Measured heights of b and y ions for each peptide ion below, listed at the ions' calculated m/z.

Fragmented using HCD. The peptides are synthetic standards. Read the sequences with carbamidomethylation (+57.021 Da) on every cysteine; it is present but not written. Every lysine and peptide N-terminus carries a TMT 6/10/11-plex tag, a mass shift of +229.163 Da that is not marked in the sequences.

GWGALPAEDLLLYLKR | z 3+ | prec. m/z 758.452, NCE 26
Ion at 175.1190, int. 18 y1
Ion at 287.1917, int. 7 b1
Ion at 461.3078, int. 3 y5++
Ion at 473.2710, int. 10 b2
Ion at 532.3768, int. 4 y2
Ion at 574.3918, int. 100 y7++
Ion at 601.3296, int. 8 b4
Ion at 631.9053, int. 15 y8++
Ion at 645.4609, int. 4 y3
Ion at 714.4136, int. 38 b5
Ion at 731.9452, int. 3 y10++
Ion at 780.4716, int. 30 y11++
Ion at 808.5242, int. 9 y4
Ion at 837.0136, int. 8 y12++
Ion at 872.5322, int. 4 y13++
Ion at 901.0429, int. 25 y14++
Ion at 921.6083, int. 6 y5
Ion at 994.0825, int. 11 y15++
Ion at 1011.5461, int. 6 b8
Ion at 1034.6924, int. 3 y6
Ion at 1050.1189, int. 31 b15++
Ion at 1126.5730, int. 42 b9
Ion at 1239.6571, int. 4 b10

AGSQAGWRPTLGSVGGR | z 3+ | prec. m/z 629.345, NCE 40
Ion at 159.0923, int. 36 W immonium
Ion at 175.1190, int. 47 y1
Ion at 232.1404, int. 4 y2
Ion at 289.1619, int. 7 y3
Ion at 301.2073, int. 13 b1
Ion at 358.2288, int. 6 b2
Ion at 388.2303, int. 5 y4
Ion at 422.2378, int. 5 y9++
Ion at 445.2608, int. 12 b3
Ion at 475.2623, int. 7 y5
Ion at 500.2883, int. 2 y10++
Ion at 522.2828, int. 21 b8++
Ion at 532.2838, int. 23 y6
Ion at 573.3194, int. 30 b4
Ion at 593.3280, int. 3 y11++
Ion at 621.3331, int. 7 b10++
Ion at 621.8387, int. 6 y12++
Ion at 644.3565, int. 21 b5
Ion at 645.3679, int. 22 y7
Ion at 657.3573, int. 9 y13++
Ion at 677.8751, int. 3 b11++
Ion at 701.3780, int. 45 b6
Ion at 706.3858, int. 16 b12++
Ion at 721.3866, int. 5 y14++
Ion at 746.4155, int. 15 y8
Ion at 749.9019, int. 28 b13++
Ion at 764.9026, int. 3 y15++
Ion at 793.4133, int. 12 y16++
Ion at 799.4360, int. 13 b14++
Ion at 827.9468, int. 7 b15++
Ion at 843.4683, int. 100 y9
Ion at 856.4575, int. 17 b16++
Ion at 887.4573, int. 11 b7

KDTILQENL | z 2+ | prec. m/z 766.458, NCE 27
Ion at 132.1019, int. 2 y1
Ion at 246.1448, int. 8 y2
Ion at 375.1874, int. 5 y3
Ion at 458.7970, int. 16 b4++
Ion at 503.2460, int. 5 y4
Ion at 515.3391, int. 33 b5++
Ion at 579.3683, int. 59 b6++
Ion at 587.4281, int. 4 b1
Ion at 616.3301, int. 4 y5
Ion at 643.8896, int. 100 b7++
Ion at 700.9111, int. 97 b8++
Ion at 702.4550, int. 14 b2
Ion at 729.4141, int. 2 y6
Ion at 803.5027, int. 5 b3
Ion at 830.4618, int. 3 y7
Ion at 916.5868, int. 15 b4
Ion at 1029.6709, int. 17 b5
Ion at 1157.7294, int. 10 b6
Ion at 1286.7720, int. 5 b7

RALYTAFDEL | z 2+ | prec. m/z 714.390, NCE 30
Ion at 132.1019, int. 2 y1
Ion at 261.1445, int. 2 y2
Ion at 376.1714, int. 2 y3
Ion at 386.2713, int. 1 b1
Ion at 417.7554, int. 3 b5++
Ion at 453.2740, int. 11 b6++
Ion at 523.2399, int. 1 y4
Ion at 526.8082, int. 12 b7++
Ion at 570.3925, int. 3 b3
Ion at 584.3217, int. 100 b8++
Ion at 648.8429, int. 53 b9++
Ion at 733.4558, int. 3 b4
Ion at 834.5035, int. 3 b5
Ion at 905.5406, int. 8 b6
Ion at 1052.6090, int. 5 b7
Ion at 1167.6360, int. 8 b8
Ion at 1296.6786, int. 3 b9

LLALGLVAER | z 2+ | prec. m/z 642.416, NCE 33
Ion at 175.1190, int. 100 y1
Ion at 304.1616, int. 8 y2
Ion at 343.2543, int. 87 b1
Ion at 456.3383, int. 54 b2
Ion at 527.3754, int. 35 b3
Ion at 640.4595, int. 29 b4
Ion at 644.3726, int. 27 y6
Ion at 697.4810, int. 56 b5
Ion at 757.4567, int. 27 y7
Ion at 810.5651, int. 56 b6
Ion at 828.4938, int. 54 y8
Ion at 909.6335, int. 35 b7
Ion at 941.5778, int. 85 y9
Ion at 980.6706, int. 25 b8
Ion at 1109.7131, int. 33 b9

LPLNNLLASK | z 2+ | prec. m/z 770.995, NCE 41
Ion at 343.2543, int. 100 b1
Ion at 376.2757, int. 30 y1
Ion at 440.3070, int. 11 b2
Ion at 463.3078, int. 48 y2
Ion at 534.3448, int. 56 y3
Ion at 553.3911, int. 8 b3
Ion at 647.4290, int. 38 y4
Ion at 667.4340, int. 10 b4
Ion at 760.5130, int. 11 y5
Ion at 781.4769, int. 17 b5
Ion at 874.5559, int. 8 y6
Ion at 894.5610, int. 9 b6
Ion at 988.5989, int. 7 y7
Ion at 1007.6451, int. 5 b7
Ion at 1078.6823, int. 2 b8
Ion at 1101.6830, int. 3 y8
Ion at 1198.7357, int. 14 y9